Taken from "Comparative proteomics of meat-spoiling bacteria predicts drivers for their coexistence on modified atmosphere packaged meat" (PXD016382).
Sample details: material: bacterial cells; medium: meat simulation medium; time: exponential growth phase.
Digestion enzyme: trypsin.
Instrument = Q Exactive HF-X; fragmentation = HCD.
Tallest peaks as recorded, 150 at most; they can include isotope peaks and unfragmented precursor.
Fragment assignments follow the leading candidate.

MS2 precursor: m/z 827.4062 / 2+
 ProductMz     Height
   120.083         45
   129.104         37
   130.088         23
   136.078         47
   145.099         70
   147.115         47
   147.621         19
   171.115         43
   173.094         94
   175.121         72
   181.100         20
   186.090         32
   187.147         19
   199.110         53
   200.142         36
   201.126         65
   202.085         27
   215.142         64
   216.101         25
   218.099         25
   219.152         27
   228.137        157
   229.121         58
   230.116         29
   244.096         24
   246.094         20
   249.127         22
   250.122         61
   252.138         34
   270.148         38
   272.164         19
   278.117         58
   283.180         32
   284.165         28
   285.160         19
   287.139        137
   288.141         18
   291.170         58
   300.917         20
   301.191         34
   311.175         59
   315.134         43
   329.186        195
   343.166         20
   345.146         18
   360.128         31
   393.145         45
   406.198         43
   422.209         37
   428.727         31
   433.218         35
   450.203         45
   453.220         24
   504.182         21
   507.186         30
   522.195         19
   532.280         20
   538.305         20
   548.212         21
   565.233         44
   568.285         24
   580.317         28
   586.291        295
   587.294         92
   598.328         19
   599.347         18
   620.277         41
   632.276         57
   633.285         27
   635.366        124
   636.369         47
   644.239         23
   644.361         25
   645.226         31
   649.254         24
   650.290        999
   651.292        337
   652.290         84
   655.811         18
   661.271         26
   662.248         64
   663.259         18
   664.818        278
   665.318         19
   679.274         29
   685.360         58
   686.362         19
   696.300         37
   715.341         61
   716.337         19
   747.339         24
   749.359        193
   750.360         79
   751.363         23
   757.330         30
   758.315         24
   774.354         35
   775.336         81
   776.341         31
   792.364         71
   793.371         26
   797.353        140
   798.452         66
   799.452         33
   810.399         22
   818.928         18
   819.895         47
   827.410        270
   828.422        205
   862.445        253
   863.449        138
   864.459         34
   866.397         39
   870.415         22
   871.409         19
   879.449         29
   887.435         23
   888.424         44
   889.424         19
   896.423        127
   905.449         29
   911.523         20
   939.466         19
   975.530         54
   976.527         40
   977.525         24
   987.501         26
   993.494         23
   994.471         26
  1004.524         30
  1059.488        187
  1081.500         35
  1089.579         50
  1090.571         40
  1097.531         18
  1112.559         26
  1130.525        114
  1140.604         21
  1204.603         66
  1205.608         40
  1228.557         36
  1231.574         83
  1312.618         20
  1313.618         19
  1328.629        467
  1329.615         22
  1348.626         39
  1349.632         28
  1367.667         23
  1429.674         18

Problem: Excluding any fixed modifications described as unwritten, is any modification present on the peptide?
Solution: Yes, deamidation on N5 and oxidation on M11.

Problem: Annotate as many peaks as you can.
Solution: {"147.115": "y1 +K", "291.170": "y3 +GS", "406.198": "y4 +D", "650.290": "y6 +PM(ox)", "749.359": "y7 +V", "862.445": "y8 +L", "975.530": "y9 +I", "1089.579": "y10 +N", "1204.603": "y11 +N(deam)", "1367.667": "y12 +Y", "173.094": "b2 +TA", "287.139": "b3 +N", "450.203": "b4 +Y", "565.233": "b5 +N(deam)", "679.274": "b6 +N", "792.364": "b7 +I", "905.449": "b8 +L", "1004.524": "b9 +V", "129.104": "y1-18", "130.088": "y1-17", "586.291": "y6-64", "632.276": "y6-18", "685.360": "y7-64", "798.452": "y8-64", "1140.604": "y11-64", "548.212": "b5-17", "661.271": "b6-18", "662.248": "b6-17", "774.354": "b7-18", "775.336": "b7-17", "887.435": "b8-18", "888.424": "b8-17", "1231.574": "b11-17", "145.099": "a2", "422.209": "a4", "976.527": "a9", "343.166": "internal-N(deam)NI", "360.128": "internal-PM(ox)D", "393.145": "internal-NYN(deam)", "504.182": "internal-PM(ox)DGS", "507.186": "internal-NYN(deam)N", "136.078": "imm. Y", "288.141": "b3 M+1", "587.294": "y6-64 M+1", "633.285": "y6-18 M+1", "651.292": "y6 M+1", "652.290": "y6 M+2", "686.362": "y7-64 M+1", "750.360": "y7 M+1", "751.363": "y7 M+2", "776.341": "b7-17 M+1", "793.371": "b7 M+1", "799.452": "y8-64 M+1", "863.449": "y8 M+1", "864.459": "y8 M+2", "889.424": "b8-17 M+1", "977.525": "a9 M+1", "1205.608": "y11 M+1"}

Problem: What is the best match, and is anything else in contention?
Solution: TANYN(deam)NILVPM(ox)DGSK
Match probability: 0.98

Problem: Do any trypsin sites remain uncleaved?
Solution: Missed cleavages: none.

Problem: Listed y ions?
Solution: y1, y3, y4, y6, y7, y8, y9, y10, y11 and y12.